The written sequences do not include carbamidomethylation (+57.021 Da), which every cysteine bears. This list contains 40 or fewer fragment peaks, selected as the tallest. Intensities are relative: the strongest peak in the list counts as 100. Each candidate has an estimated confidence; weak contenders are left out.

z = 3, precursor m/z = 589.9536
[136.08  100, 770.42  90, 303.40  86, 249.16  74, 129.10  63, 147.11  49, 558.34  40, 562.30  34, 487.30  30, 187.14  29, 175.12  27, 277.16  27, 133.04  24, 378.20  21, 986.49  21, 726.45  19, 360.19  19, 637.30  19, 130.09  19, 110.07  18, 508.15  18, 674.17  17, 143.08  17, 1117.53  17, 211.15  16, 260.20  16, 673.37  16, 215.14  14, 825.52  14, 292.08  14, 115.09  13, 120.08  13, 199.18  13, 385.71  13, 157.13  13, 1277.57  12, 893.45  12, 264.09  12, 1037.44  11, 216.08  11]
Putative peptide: LYTLCMTDPDAPSRK - confident, 99%
Share of listed intensity explained: 66% | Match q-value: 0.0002 | Protein match: GH25425p (Dmel\CG6180, Q9VK60) | Organism: Drosophila melanogaster | Observed mass: 1766.839 Da | Stretches of unproven order: L1-Y2, T7-D8, P12-R14
Peak labels: 147.11 y1; 487.30 y4; 558.34 y5; 673.37 y6; 770.42 y7; 385.71 y7++; 986.49 y9; 1117.53 y10; 1277.57 y11; 277.16 b2; 378.20 b3; 129.10 y1-H2O; 130.09 y1-NH3; 360.19 b3-H2O; 249.16 a2; 187.14 TL-CO internal; 215.14 TL internal; 264.09 CM-CO internal; 292.08 CM internal; 508.15 CMTD internal; 133.04 imm C(cam); 136.08 imm Y

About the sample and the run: The sample is from Drosophila melanogaster. Digestion was done with trypsin. Fragmentation technique: HCD.